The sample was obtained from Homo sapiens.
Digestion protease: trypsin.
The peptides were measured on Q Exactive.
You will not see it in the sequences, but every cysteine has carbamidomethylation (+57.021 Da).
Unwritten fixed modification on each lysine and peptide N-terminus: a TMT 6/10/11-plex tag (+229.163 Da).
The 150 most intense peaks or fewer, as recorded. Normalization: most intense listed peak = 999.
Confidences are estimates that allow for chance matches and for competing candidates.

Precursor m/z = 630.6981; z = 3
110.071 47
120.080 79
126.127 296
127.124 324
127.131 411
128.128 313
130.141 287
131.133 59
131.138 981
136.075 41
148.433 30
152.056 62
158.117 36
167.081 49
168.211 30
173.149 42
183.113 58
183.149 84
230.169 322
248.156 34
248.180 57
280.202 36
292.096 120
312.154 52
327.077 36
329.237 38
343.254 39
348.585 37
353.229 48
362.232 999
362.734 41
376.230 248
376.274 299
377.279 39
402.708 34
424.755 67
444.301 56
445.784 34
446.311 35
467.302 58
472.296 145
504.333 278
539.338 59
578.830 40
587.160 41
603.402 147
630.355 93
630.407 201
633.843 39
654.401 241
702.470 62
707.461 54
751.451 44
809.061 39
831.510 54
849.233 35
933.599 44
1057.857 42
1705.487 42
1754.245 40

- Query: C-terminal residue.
  The residue is lysine (K).

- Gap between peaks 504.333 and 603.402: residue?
  Between the peaks lies a gap of 99.069, matching valine (V), for which the residue mass is 99.068.

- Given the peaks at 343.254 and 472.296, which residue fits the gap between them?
  Observed difference: 129.042. Matching residue: glutamate (E). Residue mass: 129.043.

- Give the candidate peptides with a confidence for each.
  IELS(ph)PPIEVVQK [99%]

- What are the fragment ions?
  131.138 is reporter ion, 127.131 is reporter ion, 127.124 is reporter ion, 230.169 is cleaved tag, 128.128 is reporter ion, 376.274 is y1, 126.127 is reporter ion, 130.141 is reporter ion, 504.333 is y2, 654.401 is b4-H3PO4, 603.402 is y3, 472.296 is b2, 702.470 is y4, 131.133 is reporter ion, 444.301 is a2, 831.510 is y5, 751.451 is b5-H3PO4, 343.254 is b1, 377.279 is y1 iso1

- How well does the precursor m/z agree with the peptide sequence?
  Theory gives m/z 630.6966; the error is then +2.3 ppm.

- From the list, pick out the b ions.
  b1 and b2.

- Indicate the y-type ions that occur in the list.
  y1, y2, y3, y4 and y5.

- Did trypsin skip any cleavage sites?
  Zero missed sites.